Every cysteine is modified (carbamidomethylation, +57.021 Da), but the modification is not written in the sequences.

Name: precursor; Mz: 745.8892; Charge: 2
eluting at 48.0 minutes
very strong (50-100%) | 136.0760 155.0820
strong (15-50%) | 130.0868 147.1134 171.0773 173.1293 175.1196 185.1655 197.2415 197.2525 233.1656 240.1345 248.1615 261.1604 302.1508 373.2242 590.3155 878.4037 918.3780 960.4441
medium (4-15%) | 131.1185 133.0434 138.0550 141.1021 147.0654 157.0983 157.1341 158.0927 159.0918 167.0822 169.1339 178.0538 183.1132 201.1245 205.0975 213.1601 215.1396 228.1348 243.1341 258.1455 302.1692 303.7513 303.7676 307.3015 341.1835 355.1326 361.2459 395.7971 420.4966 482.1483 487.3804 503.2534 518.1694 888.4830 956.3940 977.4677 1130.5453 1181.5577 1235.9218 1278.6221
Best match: VIPGFVCQGGDITK
Confidence in the match: near certain, 99%
Mods: only the fixed ones; Chemical formula: C66H107N17O20S; Mass error: +2.6 ppm; Explained intensity: 34%; Neutral mass: 1489.764 Da
Peak assignments: 147.1134 [y1]; 248.1615 [y2]; 361.2459 [y3]; 590.3155 [y6]; 878.4037 [y8]; 977.4677 [y9]; 1181.5577 [y11]; 1278.6221 [y12]; 213.1601 [b2]; 1130.5453 [b11]; 130.0868 [y1-NH3]; 960.4441 [y9-NH3]; 185.1655 [a2]; 302.1508 [int. PGF]; 133.0434 [imm C(cam)]

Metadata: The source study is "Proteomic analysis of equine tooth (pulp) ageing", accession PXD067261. Sample from Equus caballus. Experimental condition: material: dental pulp of cheek tooth; extract: guanidine hydrochloride extract. The protease here was trypsin. The instrument used was Q Exactive HF.